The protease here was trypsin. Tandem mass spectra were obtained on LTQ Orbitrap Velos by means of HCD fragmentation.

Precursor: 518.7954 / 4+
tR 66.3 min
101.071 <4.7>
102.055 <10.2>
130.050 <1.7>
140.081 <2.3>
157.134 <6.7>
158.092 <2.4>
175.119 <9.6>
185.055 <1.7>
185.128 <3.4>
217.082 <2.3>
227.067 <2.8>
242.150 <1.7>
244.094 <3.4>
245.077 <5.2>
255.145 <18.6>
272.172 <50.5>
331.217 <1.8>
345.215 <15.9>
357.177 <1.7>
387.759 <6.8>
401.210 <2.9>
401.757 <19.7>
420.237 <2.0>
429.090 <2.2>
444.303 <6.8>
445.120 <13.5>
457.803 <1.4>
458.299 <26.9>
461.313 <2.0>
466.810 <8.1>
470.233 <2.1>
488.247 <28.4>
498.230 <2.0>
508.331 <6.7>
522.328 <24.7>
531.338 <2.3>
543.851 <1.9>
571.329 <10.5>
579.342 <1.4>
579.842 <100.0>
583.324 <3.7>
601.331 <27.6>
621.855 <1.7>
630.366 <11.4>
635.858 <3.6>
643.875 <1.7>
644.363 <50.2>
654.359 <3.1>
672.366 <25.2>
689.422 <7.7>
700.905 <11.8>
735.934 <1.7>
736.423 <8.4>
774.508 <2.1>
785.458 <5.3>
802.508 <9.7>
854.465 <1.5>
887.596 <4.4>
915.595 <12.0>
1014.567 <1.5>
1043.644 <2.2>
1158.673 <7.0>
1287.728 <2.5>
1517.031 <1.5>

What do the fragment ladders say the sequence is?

At charge 4+, a precursor m/z of 518.7954 gives a neutral mass of 2071.152 Da.

From a start of water plus a proton (19.018), the y ions read from the C-terminal end:
y1 175.119: +156.101 = R
y2 272.172: +97.053 = P
y3 401.210: +129.038 = E
y4 488.247: +87.037 = S
y5 601.331: +113.084 = L/I
y6 672.366: +71.035 = A
y7 785.458: +113.092 = L/I
MH+ minus the last y ion: 1286.70 = residues not identified by this step

b ladder from the N-terminus, baseline proton = 1.007:
b1 461.313: +460.306 = R with the terminal +304.21
b3 689.422: +228.109 = a gap (could be D + L/I, or E + V, or M + P, in either order)
b4 802.508: +113.086 = L/I
b5 915.595: +113.087 = L/I
b6 1043.644: +128.049 = Q
b7 1158.673: +115.029 = D
b8 1287.728: +129.055 = E

That gives [iTRAQ8plex]-R[228.109 Da]LLQDELALSEPR; these steps do not settle the rest. Leu and Ile weigh the same, so both are written L.

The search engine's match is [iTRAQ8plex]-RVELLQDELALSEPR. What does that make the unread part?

VE weighs 228.111, for the gap of 228.109.
Peptide mass: 2071.158 Da (calculated).

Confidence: confident, 99%
Fragment assignments:
175.12	y1
272.17	y2
401.21	y3
488.25	y4
601.33	y5
672.37	y6
785.46	y7
461.31	b1
689.42	b3
345.22	b3(2+)
802.51	b4
401.76	b4(2+)
915.60	b5
458.30	b5(2+)
1043.64	b6
522.33	b6(2+)
1158.67	b7
579.84	b7(2+)
1287.73	b8
644.36	b8(2+)
700.91	b9(2+)
736.42	b10(2+)
158.09	y1-NH3
255.15	y2-NH3
470.23	y4-H2O
583.32	y5-H2O
654.36	y6-H2O
571.33	b7-NH3(2+)
774.51	a4
887.60	a5
157.13	internal LA-CO
185.13	internal LA
217.08	internal SE
227.07	internal DE-H2O
242.15	internal LQ
244.09	internal QD
245.08	internal DE
357.18	internal LQD
101.07	imm. Q
102.06	imm. E